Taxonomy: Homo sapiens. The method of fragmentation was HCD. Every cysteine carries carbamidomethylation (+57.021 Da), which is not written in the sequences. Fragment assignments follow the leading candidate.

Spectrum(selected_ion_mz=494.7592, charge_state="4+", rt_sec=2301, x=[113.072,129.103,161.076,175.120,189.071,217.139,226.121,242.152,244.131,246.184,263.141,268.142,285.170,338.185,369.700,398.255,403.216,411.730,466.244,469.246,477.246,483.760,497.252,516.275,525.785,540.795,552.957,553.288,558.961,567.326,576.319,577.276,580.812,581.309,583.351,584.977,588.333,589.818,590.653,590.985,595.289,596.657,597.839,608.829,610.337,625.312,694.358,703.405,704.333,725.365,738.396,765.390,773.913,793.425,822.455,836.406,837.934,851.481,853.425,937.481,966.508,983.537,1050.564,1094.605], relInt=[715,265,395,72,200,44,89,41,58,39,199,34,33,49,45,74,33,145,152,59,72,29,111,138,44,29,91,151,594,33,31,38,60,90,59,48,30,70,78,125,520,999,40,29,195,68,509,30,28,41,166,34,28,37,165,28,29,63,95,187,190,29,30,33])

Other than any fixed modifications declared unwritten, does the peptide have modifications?
None to report.

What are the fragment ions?
596.657 -> y14^3 | 558.961 -> y13^3 | 595.289 -> y4 | 694.358 -> y5 | 161.076 -> a2 | 189.071 -> b2 | 937.481 -> y7 | 822.455 -> y6 | 466.244 -> y3 | 411.730 -> y6^2 | 516.275 -> y12^3 | 497.252 -> internal QRPD | 581.309 -> y9-NH3^2 | 398.255 -> internal LQR | 175.120 -> y1 | 589.818 -> y9^2 | 580.812 -> y9-H2O^2 | 469.246 -> y7^2 | 244.131 -> internal DK | 338.185 -> y2 | 525.785 -> y8^2 | 242.152 -> internal LQ | 577.276 -> y4-H2O | 765.390 -> y12-NH3^2 | 403.216 -> y6-NH3^2 | 285.170 -> internal QR | 1050.564 -> y8 | 837.934 -> y13^2 | 773.913 -> y12^2

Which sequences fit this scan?
GMLQRPDQLDKVEQYR
Probability correct: 0.99
Other candidates: -

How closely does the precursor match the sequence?
The error is +6.6 ppm, given a calculated m/z of 494.7559.